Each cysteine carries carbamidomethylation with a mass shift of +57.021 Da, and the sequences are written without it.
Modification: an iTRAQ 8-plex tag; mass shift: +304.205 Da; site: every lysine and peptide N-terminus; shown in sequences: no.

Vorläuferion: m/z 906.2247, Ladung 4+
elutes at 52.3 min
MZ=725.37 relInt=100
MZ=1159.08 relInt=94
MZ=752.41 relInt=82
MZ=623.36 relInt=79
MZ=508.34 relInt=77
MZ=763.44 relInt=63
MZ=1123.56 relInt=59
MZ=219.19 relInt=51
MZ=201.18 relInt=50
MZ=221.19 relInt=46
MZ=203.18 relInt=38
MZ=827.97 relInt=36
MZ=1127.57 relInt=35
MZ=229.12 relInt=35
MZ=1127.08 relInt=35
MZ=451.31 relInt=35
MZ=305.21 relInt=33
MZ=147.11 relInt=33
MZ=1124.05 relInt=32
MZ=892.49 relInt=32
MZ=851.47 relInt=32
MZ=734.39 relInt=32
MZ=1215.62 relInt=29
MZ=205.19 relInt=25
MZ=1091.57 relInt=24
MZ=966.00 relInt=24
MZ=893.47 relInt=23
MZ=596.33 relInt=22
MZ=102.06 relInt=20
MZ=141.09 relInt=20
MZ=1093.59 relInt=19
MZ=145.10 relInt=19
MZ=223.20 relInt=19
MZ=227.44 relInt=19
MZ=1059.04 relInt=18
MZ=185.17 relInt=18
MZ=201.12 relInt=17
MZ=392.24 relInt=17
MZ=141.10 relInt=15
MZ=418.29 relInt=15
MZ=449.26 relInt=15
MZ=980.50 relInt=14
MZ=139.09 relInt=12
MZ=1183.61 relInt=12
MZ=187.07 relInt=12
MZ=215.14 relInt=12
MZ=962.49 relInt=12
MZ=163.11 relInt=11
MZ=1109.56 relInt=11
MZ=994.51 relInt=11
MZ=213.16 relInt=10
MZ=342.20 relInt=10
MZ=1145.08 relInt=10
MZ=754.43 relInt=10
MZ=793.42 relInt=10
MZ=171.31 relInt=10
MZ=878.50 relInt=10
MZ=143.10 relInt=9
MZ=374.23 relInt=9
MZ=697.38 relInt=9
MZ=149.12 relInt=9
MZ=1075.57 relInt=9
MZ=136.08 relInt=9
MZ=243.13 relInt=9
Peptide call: SGFEPASLKEEM(+15.99)GEEAIVELVEN(+0.98)GK (confident, 99%)
Modifications: oxidation on M12 and deamidation on N23
Chemical formula: C137[13C]21H257N36[15N]3O54S
Calculated monoisotopic mass: 3620.8899 Da
Mass error: -5.6 ppm
Intensity explained: 63%
Stretches of unproven order: P5-A6, V18-L20
Interpreted peaks: 102.06 [imm. E] | 185.17 [internal IV-CO] | 187.07 [internal GE] | 201.12 [internal SL] | 213.16 [internal IV] | 215.14 [internal EL-CO] | 229.12 [internal VE] | 243.13 [internal EL] | 342.20 [internal IVE] | 392.24 [b1] | 449.26 [b2] | 451.31 [y1] | 508.34 [y2] | 596.33 [b3] | 623.36 [y3] | 697.38 [a4] | 725.37 [b4] | 734.39 [y4-H2O] | 752.41 [y4] | 754.43 [b9-H2O++] | 763.44 [b9++] | 827.97 [b10++] | 851.47 [y5] | 892.49 [b11++] | 893.47 [b6] | 962.49 [b7-H2O] | 966.00 [b12++] | 980.50 [b7] | 994.51 [b13++] | 1059.04 [b14++] | 1075.57 [b8-H2O] | 1093.59 [b8] | 1123.56 [b15++] | 1159.08 [b16++] | 1215.62 [b17++]

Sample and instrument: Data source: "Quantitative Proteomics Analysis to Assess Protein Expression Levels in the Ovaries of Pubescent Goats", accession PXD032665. Organism of origin: Capra hircus. Sample conditions: strain: Anhui white goat; material: ovary; itraq mix: prepubertal and pubertal ovaries. The protease here was trypsin. The peptides were measured on Q Exactive HF.